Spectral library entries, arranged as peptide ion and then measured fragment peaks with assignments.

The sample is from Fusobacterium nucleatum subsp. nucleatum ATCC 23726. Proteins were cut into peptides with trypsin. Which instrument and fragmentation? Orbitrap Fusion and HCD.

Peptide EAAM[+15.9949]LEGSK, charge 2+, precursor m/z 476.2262
101.11	4	immonium K
102.05	17	a1
115.09	7	?
129.10	52	y1-H2O
130.07	4	?
130.09	23	y1-NH3
136.08	8	?
138.06	19	?
143.08	4	?
147.11	51	y1
147.14	4	?
155.08	43	?
158.09	9	?
159.09	7	?
171.11	12	?
173.09	53	a2
173.44	19	?
175.12	67	?
183.08	27	b2-H2O
197.09	5	?
197.13	5	?
199.11	7	?
201.09	17	b2
202.05	10	?
215.14	9	?
216.13	9	y2-H2O
219.08	20	?
226.12	12	?
233.13	6	?
234.15	21	y2
243.13	7	?
254.11	15	b3-H2O
260.20	13	?
261.13	5	?
261.20	16	?
273.14	37	?
283.12	4	?
284.11	7	?
291.17	89	y3
300.16	5	internal LEG
301.13	14	?
303.18	12	?
308.67	26	y6-CH4SO²⁺
309.16	36	?
310.16	6	?
327.15	6	?
332.16	6	internal AM[+15.9949]L
335.18	6	?
337.16	4	?
340.67	7	y6²⁺
344.18	43	?
345.18	7	?
354.16	6	?
361.20	5	?
369.18	4	?
371.19	14	?
373.21	7	?
376.19	5	y7²⁺
379.71	6	?
380.20	6	?
390.17	4	internal M[+15.9949]LE
401.15	48	b4-H2O
402.19	34	y4-H2O
403.19	8	y4-NH3
413.20	5	?
420.21	57	y4
422.24	14	?
426.22	9	?
427.23	4	?
435.22	64	?
440.22	13	?
441.19	15	?
457.23	5	?
458.21	51	?
486.24	4	?
497.27	4	?
504.25	7	?
515.28	7	y5-H2O
520.25	5	?
533.29	100	y5
541.28	6	?
543.28	7	?
544.26	4	?
551.27	6	?
579.28	15	?
590.26	4	?
599.31	4	?
616.33	32	y6-CH4SO
636.30	7	?
680.32	31	y6
687.36	41	?
689.36	4	?
704.30	4	?
705.31	4	?
723.33	8	?
739.40	5	?
751.36	24	y7
758.39	7	?
822.40	6	y8
832.38	4	?
Match probability: 99%

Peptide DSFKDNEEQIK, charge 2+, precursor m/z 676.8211
120.08	83	immonium F
129.08	5	?
129.10	100	y1-H2O
130.09	30	y1-NH3
133.04	6	?
135.04	7	?
136.08	9	?
147.11	49	y1
149.44	9	?
149.46	10	?
157.10	8	?
171.07	6	?
173.42	11	?
173.46	16	?
175.07	10	a2
175.11	11	?
203.06	9	b2
203.10	8	?
207.11	5	?
234.14	15	?
240.09	5	?
256.17	12	?
260.20	24	y2
262.14	5	?
276.17	13	internal FK
294.18	8	?
301.13	10	?
327.17	9	?
332.13	8	b3-H2O
335.19	17	?
343.20	8	?
359.12	6	internal DNE
369.17	7	?
370.25	6	y3-H2O
371.23	9	y3-NH3
388.26	7	y3
422.23	38	?
425.21	6	?
426.23	9	?
432.23	5	?
478.23	7	b4
488.15	6	?
493.75	5	y8-NH3²⁺
495.25	5	?
499.29	5	y4-H2O
502.26	22	y8²⁺
503.26	7	?
505.22	5	?
517.29	13	y4
521.30	24	?
541.27	7	?
574.26	5	?
575.79	7	y9²⁺
593.27	9	b5
594.29	7	?
599.23	5	?
616.26	11	?
619.31	9	y10²⁺
630.37	6	?
632.34	7	?
634.29	5	?
641.36	8	?
646.32	8	?
659.36	17	?
666.85	5	?
667.31	9	?
667.83	7	precursor-H2O²⁺
668.32	13	precursor-NH3²⁺
707.30	7	b6
727.30	7	?
729.34	5	?
735.33	6	?
744.34	8	?
745.37	5	?
760.39	18	y6
797.37	7	?
819.46	7	?
821.47	6	?
830.38	6	?
836.35	10	b7
837.34	7	?
857.39	8	y7-H2O
858.39	10	y7-NH3
875.41	56	y7
877.41	8	?
884.47	7	?
891.40	7	?
921.50	7	?
922.50	8	?
965.38	9	b8
982.39	7	?
986.50	8	y8-NH3
987.48	7	?
1003.51	23	y8
1029.50	7	?
1049.51	7	?
1050.54	8	?
1082.56	6	?
1093.46	8	b9
1094.48	7	?
Match probability: 99%